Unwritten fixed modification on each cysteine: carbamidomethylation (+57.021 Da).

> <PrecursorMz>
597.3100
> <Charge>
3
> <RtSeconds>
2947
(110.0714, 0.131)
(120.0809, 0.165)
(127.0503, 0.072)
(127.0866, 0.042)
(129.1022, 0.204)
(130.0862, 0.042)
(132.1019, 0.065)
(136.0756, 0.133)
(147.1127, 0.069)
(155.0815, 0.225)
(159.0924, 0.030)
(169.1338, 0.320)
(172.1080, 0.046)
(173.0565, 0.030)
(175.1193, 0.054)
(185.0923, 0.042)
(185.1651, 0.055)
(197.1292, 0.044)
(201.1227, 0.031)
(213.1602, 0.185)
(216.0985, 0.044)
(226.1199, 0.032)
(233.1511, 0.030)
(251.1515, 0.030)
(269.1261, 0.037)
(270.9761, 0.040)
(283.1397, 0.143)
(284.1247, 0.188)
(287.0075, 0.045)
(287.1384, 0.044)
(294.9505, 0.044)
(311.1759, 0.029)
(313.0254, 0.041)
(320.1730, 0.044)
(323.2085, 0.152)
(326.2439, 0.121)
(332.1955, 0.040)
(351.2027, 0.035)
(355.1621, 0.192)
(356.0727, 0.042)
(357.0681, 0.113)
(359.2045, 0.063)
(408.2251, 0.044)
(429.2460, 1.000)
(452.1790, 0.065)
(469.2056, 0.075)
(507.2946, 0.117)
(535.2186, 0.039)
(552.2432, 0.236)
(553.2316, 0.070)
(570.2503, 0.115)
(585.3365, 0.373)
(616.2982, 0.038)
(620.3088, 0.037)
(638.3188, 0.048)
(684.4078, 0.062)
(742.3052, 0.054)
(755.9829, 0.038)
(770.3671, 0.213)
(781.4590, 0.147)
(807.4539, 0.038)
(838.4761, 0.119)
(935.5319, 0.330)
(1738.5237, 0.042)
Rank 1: GDPGEANTLPGPVGVPGQK (prob. 99%)
Molecular formula: C77H124N22O27
Monoisotopic mass: 1788.9006 Da
Error: +4.2 ppm
Intensity explained: 51%
Protein's organism: Homo sapiens
Precursor neutral mass: 1788.908 Da
Order not fixed by the main ion series: G1-D2, P3-T8, G14-V15, G17-Q18
Annotated peaks: 129.1022 y1-H2O, 130.0862 y1-NH3, 147.1127 y1, 173.0565 b2, 269.1261 int. ANT-H2O, 283.1397 int. PGQ, 284.1247 int. PGE, 287.1384 int. ANT, 332.1955 y3, 351.2027 int. PGPV, 355.1621 int. PGEA, 408.2251 int. PGPVG, 429.2460 y4, 469.2056 int. PGEAN, 507.2946 int. PGPVGV, 570.2503 int. PGEANT, 585.3365 y6, 684.4078 y7, 742.3052 b8, 781.4590 y8, 838.4761 y9, 935.5319 y10

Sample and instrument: Species sampled: Homo sapiens. The peptides come from proteins digested with trypsin. Fragmentation was carried out by HCD.